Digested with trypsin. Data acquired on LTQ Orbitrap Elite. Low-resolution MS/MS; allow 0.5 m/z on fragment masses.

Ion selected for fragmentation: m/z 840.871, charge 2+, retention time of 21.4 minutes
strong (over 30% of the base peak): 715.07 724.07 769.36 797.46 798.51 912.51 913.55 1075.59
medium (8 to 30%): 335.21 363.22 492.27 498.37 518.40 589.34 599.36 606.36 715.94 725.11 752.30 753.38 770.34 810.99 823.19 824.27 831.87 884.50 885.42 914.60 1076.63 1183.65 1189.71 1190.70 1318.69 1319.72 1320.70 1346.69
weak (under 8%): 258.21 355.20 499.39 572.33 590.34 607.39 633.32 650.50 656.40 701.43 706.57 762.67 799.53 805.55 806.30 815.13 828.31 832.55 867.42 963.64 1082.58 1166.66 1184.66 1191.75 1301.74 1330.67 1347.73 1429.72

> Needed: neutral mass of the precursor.
Computed: 1679.727 Da. Method: (m/z − 1.00728) × 2.

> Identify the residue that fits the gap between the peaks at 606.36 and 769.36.
Difference 163.00, in line with tyrosine (Y) (residue mass 163.06).

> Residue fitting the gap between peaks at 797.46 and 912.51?
A difference of 115.05 is observed; it matches aspartate (D), residue mass 115.03.

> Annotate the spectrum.
y4 at 498.37, y5 +T at 599.36, y7 +PT at 797.46, y8 +D at 912.51, y9 +Y at 1075.59, y10 +N at 1189.71, y11 +E at 1318.69, y12++ +Q at 724.07, y13++ +Y at 805.55, b3 +AYQ at 363.22, b4 +E at 492.27, b5 +N at 606.36, b6 +Y at 769.36, b7 +D at 884.50, b9 +PT at 1082.58, b10 +T at 1183.65, b11 +Y at 1346.69, y11-NH3 at 1301.74, y12-NH3 at 1429.72, y12-H2O++ at 715.07, b5-NH3 at 589.34, b6-NH3 at 752.30, b7-NH3 at 867.42, b10-NH3 at 1166.66, y3 or a3 at 335.21, precursor-H2O++ at 831.87, y4 13C at 499.39, b5-NH3 13C at 590.34, b6-NH3 13C at 753.38, b6 13C at 770.34, y7 13C at 798.51, b7 13C at 885.42, y8 13C at 913.55, y9 13C at 1076.63, b10 13C at 1184.66, y10 13C at 1190.70, y11 13C at 1319.72, b11 13C at 1347.73

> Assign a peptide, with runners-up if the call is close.
AYQENYDPTTYSTK
Confidence: 0.99

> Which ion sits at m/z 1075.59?
Peak at m/z 1075.59, assigned y9: the last 9 residues (YDPTTYSTK), charge 1+.